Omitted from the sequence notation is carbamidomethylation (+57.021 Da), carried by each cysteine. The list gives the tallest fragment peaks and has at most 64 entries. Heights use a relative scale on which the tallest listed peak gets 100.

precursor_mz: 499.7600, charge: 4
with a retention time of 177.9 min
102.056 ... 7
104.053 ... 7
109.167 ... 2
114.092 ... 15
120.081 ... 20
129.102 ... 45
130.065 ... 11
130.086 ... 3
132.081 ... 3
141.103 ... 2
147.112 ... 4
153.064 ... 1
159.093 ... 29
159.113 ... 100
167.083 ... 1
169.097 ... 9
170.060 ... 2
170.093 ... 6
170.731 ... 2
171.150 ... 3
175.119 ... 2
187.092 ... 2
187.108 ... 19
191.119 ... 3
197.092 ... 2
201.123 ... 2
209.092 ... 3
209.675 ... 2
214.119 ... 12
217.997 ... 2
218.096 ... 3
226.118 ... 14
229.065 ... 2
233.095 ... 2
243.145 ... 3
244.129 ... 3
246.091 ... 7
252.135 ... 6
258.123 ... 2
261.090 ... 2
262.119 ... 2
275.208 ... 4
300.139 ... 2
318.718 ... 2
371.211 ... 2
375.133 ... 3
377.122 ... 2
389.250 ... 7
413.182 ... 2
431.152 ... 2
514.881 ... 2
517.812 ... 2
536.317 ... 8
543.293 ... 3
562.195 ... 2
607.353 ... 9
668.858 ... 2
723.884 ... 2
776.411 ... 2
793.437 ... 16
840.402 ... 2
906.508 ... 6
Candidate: SVVNMEWDKIWAFNKK with an M+1 precursor
Confidence in the match: 0.90
Not ruled out: none found
Chemical formula: C93H139N23O24S | Theoretical neutral mass: 1994.0084 Da | Explained intensity: 77% | Bond coverage: 9 of 15 | Protein match: Bifunctional glutamate/proline--tRNA ligase (EPRS1, P07814)
Ions assigned:
102.056 ... 7 = imm E
104.053 ... 7 = imm M
109.167 ... 2 = unassigned
114.092 ... 15 = unassigned
120.081 ... 20 = imm F
129.102 ... 45 = y1-H2O
130.065 ... 11 = unassigned
130.086 ... 3 = y1-NH3
132.081 ... 3 = unassigned
141.103 ... 2 = unassigned
147.112 ... 4 = y1
153.064 ... 1 = unassigned
159.093 ... 29 = imm W
159.113 ... 100 = a2
167.083 ... 1 = unassigned
169.097 ... 9 = b2-H2O
170.060 ... 2 = unassigned
170.093 ... 6 = unassigned
170.731 ... 2 = unassigned
171.150 ... 3 = unassigned
175.119 ... 2 = unassigned
187.092 ... 2 = unassigned
187.108 ... 19 = b2
191.119 ... 3 = unassigned
197.092 ... 2 = unassigned
201.123 ... 2 = unassigned
209.092 ... 3 = unassigned
209.675 ... 2 = unassigned
214.119 ... 12 = internal-VN
217.997 ... 2 = unassigned
218.096 ... 3 = internal-NM-CO
226.118 ... 14 = unassigned
229.065 ... 2 = unassigned
233.095 ... 2 = internal-ME-CO
243.145 ... 3 = internal-NK
244.129 ... 3 = internal-DK
246.091 ... 7 = internal-NM
252.135 ... 6 = unassigned
258.123 ... 2 = internal-WA
261.090 ... 2 = internal-ME
262.119 ... 2 = internal-FN
275.208 ... 4 = y2
300.139 ... 2 = unassigned
318.718 ... 2 = unassigned
371.211 ... 2 = unassigned
375.133 ... 3 = internal-NME
377.122 ... 2 = unassigned
389.250 ... 7 = y3
413.182 ... 2 = unassigned
431.152 ... 2 = internal-EWD
514.881 ... 2 = unassigned
517.812 ... 2 = y8++
536.317 ... 8 = y4
543.293 ... 3 = internal-WDKI
562.195 ... 2 = internal-MEWD
607.353 ... 9 = y5
668.858 ... 2 = unassigned
723.884 ... 2 = y11-H2O++
776.411 ... 2 = y6-NH3
793.437 ... 16 = y6
840.402 ... 2 = unassigned
906.508 ... 6 = y7

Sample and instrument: Sample source (organism): Homo sapiens. The study maps proteome changes in primary human peripheral blood mononuclear cells upon inflammatory stimulation and subsequent dexamethasone treatment. This dataset holds the cytoplasmic protein fraction of untreated control cells from three donors, each analysed as four subsamples with two runs each. Experimental condition: material: peripheral blood mononuclear cells; treatment: untreated control; extract: cytoplasmic proteins; method: LC-MS/MS, Q Exactive. The digesting enzyme was trypsin. Peptide fragmentation: HCD.